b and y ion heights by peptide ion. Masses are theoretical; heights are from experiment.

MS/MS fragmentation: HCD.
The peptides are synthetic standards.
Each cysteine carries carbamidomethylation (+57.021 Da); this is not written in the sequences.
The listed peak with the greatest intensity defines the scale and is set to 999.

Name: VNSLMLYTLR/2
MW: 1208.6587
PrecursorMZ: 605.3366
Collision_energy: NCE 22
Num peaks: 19
175.1190 61 y1
214.1186 585 b2
288.2030 61 y2
301.1506 280 b3
389.2507 219 y3
398.7229 24 y6 2+
414.2347 122 b4
455.2650 12 y7 2+
498.7810 49 y8 2+
545.2752 110 b5
552.3140 524 y4
555.8024 85 y9 2+
658.3593 97 b6
665.3981 646 y5
796.4386 999 y6
821.4226 37 b7
909.5226 292 y7
996.5547 914 y8
1110.5975 122 y9

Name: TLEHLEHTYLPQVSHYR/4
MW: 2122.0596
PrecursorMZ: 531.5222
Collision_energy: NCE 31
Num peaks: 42
175.1190 80 y1
215.1390 370 b2
238.1242 120 y3 2+
281.6403 160 y4 2+
296.1559 10 y7 3+
321.1628 20 b8 3+
331.1745 70 y5 2+
338.1823 150 y2
344.1816 30 b3
362.1872 30 b6 2+
395.2037 50 y6 2+
430.7167 150 b7 2+
443.7301 999 y7 2+
467.5739 40 y11 3+
475.2412 320 y3
481.2405 240 b4
500.2722 170 y8 2+
548.2827 30 y13 3+
550.2825 20 b14 3+
562.2732 859 y4
562.7722 250 b9 2+
581.8038 30 y9 2+
593.9691 90 y14 3+
619.3142 360 b10 2+
632.3276 50 y10 2+
636.9832 150 y15 3+
661.3416 480 y5
667.8406 60 b11 2+
674.6779 30 y16 3+
700.8571 40 y11 2+
723.3672 130 b6
731.8699 60 b12 2+
765.3784 20 y12 2+
789.4002 140 y6
821.9205 30 y13 2+
860.4261 40 b7
886.4530 639 y7
961.4738 20 b8
999.5370 50 y8
1124.5371 30 b9
1162.6003 30 y9
1237.6212 90 b10

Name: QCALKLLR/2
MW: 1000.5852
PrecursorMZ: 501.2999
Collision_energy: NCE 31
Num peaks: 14
175.1190 440 y1
265.1947 40 y4 2+
288.2030 300 y2
289.0965 160 b2
321.7367 90 y5 2+
357.2552 140 y6 2+
360.1336 100 b3
401.2871 729 y3
437.2706 240 y7 2+
529.3820 929 y4
642.4661 529 y5
713.5032 999 y6
827.4808 10 b7
873.5339 200 y7

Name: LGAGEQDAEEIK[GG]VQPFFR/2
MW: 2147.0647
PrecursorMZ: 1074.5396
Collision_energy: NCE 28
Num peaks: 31
171.1128 20 b2
175.1190 110 y1
242.1499 30 b3
299.1714 20 b4
322.1874 70 y2
428.2140 80 b5
469.2558 40 y3
556.2725 90 b6
566.3085 999 y4
671.2995 170 b7
694.3671 669 y5
742.3366 80 b8
793.4355 460 y6
796.9070 20 y12 2+
860.9363 50 y13 2+
871.3792 130 b9
953.9683 130 y15 2+
989.4869 90 y16 2+
1000.4218 210 b10
1017.9976 180 y17 2+
1035.5734 749 y7
1113.5059 170 b11
1148.6575 350 y8
1277.7001 370 y9
1355.6438 120 b12
1406.7427 320 y10
1454.7122 150 b13
1477.7798 230 y11
1582.7708 160 b14
1592.8068 230 y12
1720.8654 90 y13

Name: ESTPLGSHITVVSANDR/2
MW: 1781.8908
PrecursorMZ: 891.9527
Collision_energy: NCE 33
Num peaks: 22
175.1190 290 y1
217.0819 30 b2
404.1888 40 y3
475.2259 60 y4
556.2964 110 y10 2+
562.2579 360 y5
628.3231 100 y12 2+
661.3264 320 y6
733.3915 999 y14 2+
760.3948 150 y7
783.9153 180 y15 2+
809.3788 110 b8
827.4314 160 y16 2+
861.4424 869 y8
922.4629 60 b9
974.5266 559 y9
1111.5854 330 y10
1198.6174 190 y11
1221.6473 40 b12
1255.6389 390 y12
1368.7230 100 y13
1465.7758 100 y14

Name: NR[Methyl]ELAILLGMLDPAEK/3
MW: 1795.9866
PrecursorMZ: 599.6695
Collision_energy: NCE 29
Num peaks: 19
356.2110 100 b6 2+
412.7531 140 b7 2+
444.2453 509 y4
469.2951 30 b8 2+
487.2548 30 y9 2+
497.8058 80 b9 2+
527.2936 20 b4
559.2722 160 y5
598.3307 240 b5
672.3563 250 y6
711.4148 829 b6
803.3968 170 y7
824.4988 739 b7
860.4182 999 y8
937.5829 70 b8
973.5023 240 y9
994.6044 180 b9
1086.5863 30 y10
1125.6449 30 b10

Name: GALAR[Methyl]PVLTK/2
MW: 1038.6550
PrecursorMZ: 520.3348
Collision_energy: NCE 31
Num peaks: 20
129.0659 60 b2
147.1128 470 y1
242.1499 90 b3
248.1605 609 y2
290.6819 20 b6 2+
313.1870 20 b4
340.2161 70 b7 2+
361.2445 130 y3
396.7581 100 b8 2+
399.7634 40 y7 2+
447.2820 90 b9 2+
456.3055 180 y8 2+
483.3038 130 b5
491.8240 50 y9 2+
557.3657 110 y5
679.4250 410 b7
727.4825 60 y6
792.5090 999 b8
798.5196 200 y7
893.5567 529 b9

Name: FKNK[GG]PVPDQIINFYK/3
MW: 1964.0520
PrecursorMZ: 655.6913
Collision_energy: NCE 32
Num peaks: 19
147.1128 380 y1
276.1707 190 b2
310.1761 250 y2
316.6794 50 b4 2+
365.2057 110 b5 2+
390.2136 120 b3
414.7400 140 b6 2+
457.2445 210 y3
569.3006 619 y9 2+
571.2875 589 y4
632.3514 420 b4
684.3715 849 y5
729.4042 100 b5
797.4556 460 y6
828.4727 999 b6
909.4991 130 y14 2+
925.5142 400 y7
1040.5411 539 y8
1137.5939 799 y9

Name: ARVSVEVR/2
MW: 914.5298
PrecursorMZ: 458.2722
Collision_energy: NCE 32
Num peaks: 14
175.1190 360 y1
228.1455 80 b2
257.1608 70 b5 2+
274.1874 849 y2
327.2139 20 b3
403.2299 20 y3
414.2459 130 b4
422.7536 20 y7 2+
502.2984 60 y4
513.3143 120 b5
589.3304 270 y5
642.3569 999 b6
688.3988 380 y6
741.4254 130 b7